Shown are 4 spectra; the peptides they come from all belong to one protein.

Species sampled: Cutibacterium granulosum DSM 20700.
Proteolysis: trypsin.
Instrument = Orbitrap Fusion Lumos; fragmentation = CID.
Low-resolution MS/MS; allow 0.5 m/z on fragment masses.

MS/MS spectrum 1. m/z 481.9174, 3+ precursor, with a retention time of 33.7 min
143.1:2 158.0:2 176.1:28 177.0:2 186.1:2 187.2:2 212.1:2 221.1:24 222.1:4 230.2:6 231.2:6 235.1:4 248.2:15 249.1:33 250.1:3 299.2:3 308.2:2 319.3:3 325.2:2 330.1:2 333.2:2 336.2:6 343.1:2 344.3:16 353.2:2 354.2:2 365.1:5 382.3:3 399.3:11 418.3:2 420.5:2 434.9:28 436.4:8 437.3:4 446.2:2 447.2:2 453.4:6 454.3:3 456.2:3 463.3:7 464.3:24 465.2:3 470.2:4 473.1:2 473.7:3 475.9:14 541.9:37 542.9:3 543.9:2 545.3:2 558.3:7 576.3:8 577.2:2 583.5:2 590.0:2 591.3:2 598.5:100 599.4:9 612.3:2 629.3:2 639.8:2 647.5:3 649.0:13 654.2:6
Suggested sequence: FTLDVAGQAAHSAR
P(correct): 99%
Ion assignments:
143.1 2 ?
158.0 2 ?
176.1 28 ?
177.0 2 ?
186.1 2 ?
187.2 2 ?
212.1 2 ?
221.1 24 a2
222.1 4 ?
230.2 6 ?
231.2 6 ?
235.1 4 ?
248.2 15 ?
249.1 33 b2
250.1 3 ?
299.2 3 ?
308.2 2 ?
319.3 3 ?
325.2 2 ?
330.1 2 ?
333.2 2 y3
336.2 6 ?
343.1 2 ?
344.3 16 ?
353.2 2 ?
354.2 2 ?
365.1 5 ?
382.3 3 ?
399.3 11 y8^2 or y12^3
418.3 2 ?
420.5 2 ?
434.9 28 y9^2
436.4 8 ?
437.3 4 ?
446.2 2 ?
447.2 2 ?
453.4 6 ?
454.3 3 ?
456.2 3 ?
463.3 7 ?
464.3 24 ?
465.2 3 ?
470.2 4 y4
473.1 2 ?
473.7 3 ?
475.9 14 ?
541.9 37 y11^2
542.9 3 ?
543.9 2 ?
545.3 2 ?
558.3 7 b5-18
576.3 8 b5
577.2 2 b5 iso1
583.5 2 ?
590.0 2 ?
591.3 2 ?
598.5 100 y12^2
599.4 9 ?
612.3 2 y6
629.3 2 ?
639.8 2 ?
647.5 3 b6
649.0 13 y13^2
654.2 6 ?

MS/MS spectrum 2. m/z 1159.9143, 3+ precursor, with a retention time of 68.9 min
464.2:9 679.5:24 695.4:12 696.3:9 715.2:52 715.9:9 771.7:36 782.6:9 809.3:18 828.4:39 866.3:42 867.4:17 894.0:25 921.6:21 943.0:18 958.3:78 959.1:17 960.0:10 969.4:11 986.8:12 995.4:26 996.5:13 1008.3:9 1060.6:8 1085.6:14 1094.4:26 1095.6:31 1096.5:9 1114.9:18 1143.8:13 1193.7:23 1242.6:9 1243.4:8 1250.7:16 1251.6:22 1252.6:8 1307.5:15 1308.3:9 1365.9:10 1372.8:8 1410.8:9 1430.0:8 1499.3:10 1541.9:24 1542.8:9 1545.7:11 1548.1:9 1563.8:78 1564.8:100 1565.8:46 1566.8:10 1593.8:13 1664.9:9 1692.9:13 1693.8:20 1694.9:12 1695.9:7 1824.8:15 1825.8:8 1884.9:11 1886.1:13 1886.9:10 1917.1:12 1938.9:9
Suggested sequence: IAAARPDLLHADLAILMEPTDGVVEGGC[+57.0215]QGTMR
P(correct): 99%
Ion assignments:
464.2 9 y4
679.5 24 b13^2
695.4 12 b7
696.3 9 ?
715.2 52 b14^2
715.9 9 ?
771.7 36 b15^2
782.6 9 y15^2
809.3 18 y7
828.4 39 b16^2
866.3 42 y8
867.4 17 y8 iso1
894.0 25 ?
921.6 21 b9
943.0 18 ?
958.3 78 b18^2
959.1 17 ?
960.0 10 ?
969.4 11 y18^2
986.8 12 ?
995.4 26 y9
996.5 13 y9 iso1
1008.3 9 ?
1060.6 8 ?
1085.6 14 ?
1094.4 26 y10
1095.6 31 ?
1096.5 9 ?
1114.9 18 b21^2
1143.8 13 ?
1193.7 23 y11
1242.6 9 b24^2
1243.4 8 ?
1250.7 16 y12
1251.6 22 ?
1252.6 8 ?
1307.5 15 ?
1308.3 9 ?
1365.9 10 y13
1372.8 8 ?
1410.8 9 b14-18
1430.0 8 ?
1499.3 10 ?
1541.9 24 b15
1542.8 9 b15 iso1
1545.7 11 y15-18
1548.1 9 ?
1563.8 78 y15
1564.8 100 ?
1565.8 46 ?
1566.8 10 ?
1593.8 13 ?
1664.9 9 ?
1692.9 13 y16
1693.8 20 ?
1694.9 12 ?
1695.9 7 ?
1824.8 15 ?
1825.8 8 ?
1884.9 11 ?
1886.1 13 ?
1886.9 10 ?
1917.1 12 ?
1938.9 9 ?

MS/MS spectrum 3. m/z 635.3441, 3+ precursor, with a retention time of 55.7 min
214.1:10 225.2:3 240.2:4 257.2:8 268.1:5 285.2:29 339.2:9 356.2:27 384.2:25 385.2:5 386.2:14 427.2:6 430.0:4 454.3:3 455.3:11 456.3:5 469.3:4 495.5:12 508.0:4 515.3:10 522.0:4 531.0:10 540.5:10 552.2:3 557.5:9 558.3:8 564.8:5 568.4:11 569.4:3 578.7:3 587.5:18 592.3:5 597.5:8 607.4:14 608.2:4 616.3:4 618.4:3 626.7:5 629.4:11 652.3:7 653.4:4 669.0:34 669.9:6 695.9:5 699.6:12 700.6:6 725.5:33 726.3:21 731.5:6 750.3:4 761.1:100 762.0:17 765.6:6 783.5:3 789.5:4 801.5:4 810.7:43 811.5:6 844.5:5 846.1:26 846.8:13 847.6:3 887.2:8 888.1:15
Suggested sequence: GGVAVALYLASHLHEPNR
P(correct): 99%
Ion assignments:
214.1 10 b3
225.2 3 ?
240.2 4 ?
257.2 8 ?
268.1 5 ?
285.2 29 b4
339.2 9 ?
356.2 27 a5
384.2 25 b5
385.2 5 b5 iso1
386.2 14 y3
427.2 6 ?
430.0 4 ?
454.3 3 ?
455.3 11 b6
456.3 5 ?
469.3 4 ?
495.5 12 y8^2
508.0 4 ?
515.3 10 y4
522.0 4 ?
531.0 10 y9^2
540.5 10 ?
552.2 3 ?
557.5 9 ?
558.3 8 ?
564.8 5 ?
568.4 11 b7
569.4 3 b7 iso1
578.7 3 ?
587.5 18 y10^2
592.3 5 ?
597.5 8 y16^3
607.4 14 ?
608.2 4 ?
616.3 4 ?
618.4 3 ?
626.7 5 ?
629.4 11 prec-18^3
652.3 7 y5
653.4 4 ?
669.0 34 y11^2
669.9 6 ?
695.9 5 ?
699.6 12 ?
700.6 6 ?
725.5 33 y12^2
726.3 21 ?
731.5 6 b8
750.3 4 ?
761.1 100 y13^2
762.0 17 ?
765.6 6 ?
783.5 3 ?
789.5 4 ?
801.5 4 ?
810.7 43 y14^2
811.5 6 ?
844.5 5 b9
846.1 26 y15^2
846.8 13 ?
847.6 3 ?
887.2 8 ?
888.1 15 ?

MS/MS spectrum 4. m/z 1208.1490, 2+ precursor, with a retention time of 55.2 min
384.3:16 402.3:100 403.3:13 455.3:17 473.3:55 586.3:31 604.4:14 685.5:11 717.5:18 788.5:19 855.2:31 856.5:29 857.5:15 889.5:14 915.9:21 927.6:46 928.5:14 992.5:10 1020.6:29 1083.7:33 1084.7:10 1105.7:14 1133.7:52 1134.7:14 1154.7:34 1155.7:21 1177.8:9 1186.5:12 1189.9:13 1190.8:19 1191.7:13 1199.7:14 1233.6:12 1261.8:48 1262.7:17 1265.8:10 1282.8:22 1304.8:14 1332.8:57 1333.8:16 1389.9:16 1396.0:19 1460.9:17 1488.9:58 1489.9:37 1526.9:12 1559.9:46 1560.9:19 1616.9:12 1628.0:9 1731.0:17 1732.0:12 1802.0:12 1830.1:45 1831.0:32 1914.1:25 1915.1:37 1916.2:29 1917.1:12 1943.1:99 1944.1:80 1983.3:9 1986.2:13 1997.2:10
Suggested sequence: FREGLNATMLQAGVAGNVIAPSAK
P(correct): 99%
Ion assignments:
384.3 16 y4-18
402.3 100 y4
403.3 13 y4 iso1
455.3 17 y5-18
473.3 55 y5 or b4-17
586.3 31 y6 or b5-17
604.4 14 ?
685.5 11 y7
717.5 18 b6
788.5 19 b7
855.2 31 ?
856.5 29 y9
857.5 15 y9 iso1
889.5 14 b8
915.9 21 ?
927.6 46 y10
928.5 14 y10 iso1
992.5 10 ?
1020.6 29 b9
1083.7 33 y12
1084.7 10 y12 iso1
1105.7 14 a10
1133.7 52 b10
1134.7 14 b10 iso1
1154.7 34 y13
1155.7 21 y13 iso1
1177.8 9 ?
1186.5 12 ?
1189.9 13 ?
1190.8 19 ?
1191.7 13 ?
1199.7 14 ?
1233.6 12 ?
1261.8 48 b11
1262.7 17 b11 iso1
1265.8 10 y14-17
1282.8 22 y14
1304.8 14 a12
1332.8 57 b12
1333.8 16 b12 iso1
1389.9 16 b13
1396.0 19 y15
1460.9 17 a14
1488.9 58 b14
1489.9 37 b14 iso1
1526.9 12 y16
1559.9 46 b15
1560.9 19 b15 iso1
1616.9 12 b16
1628.0 9 y17
1731.0 17 b17
1732.0 12 b17 iso1
1802.0 12 a18
1830.1 45 b18
1831.0 32 b18 iso1
1914.1 25 ?
1915.1 37 ?
1916.2 29 ?
1917.1 12 ?
1943.1 99 b19
1944.1 80 b19 iso1
1983.3 9 y21
1986.2 13 ?
1997.2 10 b20-17

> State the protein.
Succinyl-diaminopimelate desuccinylase (H641_07572, U1GFT1).

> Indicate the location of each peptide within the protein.
GGVAVALYLASHLHEPNR (109-126), IAAARPDLLHADLAILMEPTDGVVEGGCQGTMR (148-180), FTLDVAGQAAHSAR (181-194), FREGLNATMLQAGVAGNVIAPSAK (229-252).

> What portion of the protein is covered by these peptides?
89 of its 378 residues (24%).